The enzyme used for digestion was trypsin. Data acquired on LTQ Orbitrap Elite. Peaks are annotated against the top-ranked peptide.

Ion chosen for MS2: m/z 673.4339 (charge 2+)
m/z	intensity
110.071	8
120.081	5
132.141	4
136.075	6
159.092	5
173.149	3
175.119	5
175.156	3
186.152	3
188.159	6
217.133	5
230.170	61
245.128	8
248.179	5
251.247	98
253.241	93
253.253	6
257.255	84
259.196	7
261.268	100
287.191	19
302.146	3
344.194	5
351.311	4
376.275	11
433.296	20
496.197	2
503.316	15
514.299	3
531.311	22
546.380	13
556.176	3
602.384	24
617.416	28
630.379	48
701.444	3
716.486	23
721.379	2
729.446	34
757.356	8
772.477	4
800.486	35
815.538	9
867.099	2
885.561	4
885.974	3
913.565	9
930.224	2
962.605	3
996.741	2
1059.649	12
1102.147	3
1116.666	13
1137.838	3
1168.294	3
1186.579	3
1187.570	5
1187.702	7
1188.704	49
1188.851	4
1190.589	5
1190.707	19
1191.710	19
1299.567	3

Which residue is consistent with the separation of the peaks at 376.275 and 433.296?
The gap equals 57.021 and corresponds to glycine (G), which has a residue mass of 57.021.

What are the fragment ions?
- Imm-F, 120.081
- tag ion, 230.170
- a(1), 259.196
- b(1), 287.191
- int. PFV, 344.194
- y(1), 376.275
- y(2), 433.296
- a(3), 503.316
- int. PFVVA, 514.299
- b(3), 531.311
- y(3), 546.380
- a(4), 602.384
- y(4), 617.416
- b(4), 630.379
- y(5), 716.486
- b(5), 729.446
- b(6), 800.486
- b(7), 913.565

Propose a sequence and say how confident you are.
[TMT6plex]-GPFVVALGK[TMT6plex]
Conf.: 0.99

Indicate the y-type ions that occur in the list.
y1, y2, y3, y4 and y5.

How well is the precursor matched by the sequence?
Calculation gives m/z 673.4340, hence an error of -0.2 ppm.

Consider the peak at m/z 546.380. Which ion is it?
The identity of the m/z 546.380 peak is y(3): the last 3 residues (LGK), charge 1+.

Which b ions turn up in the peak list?
b1, b3, b4, b5, b6 and b7.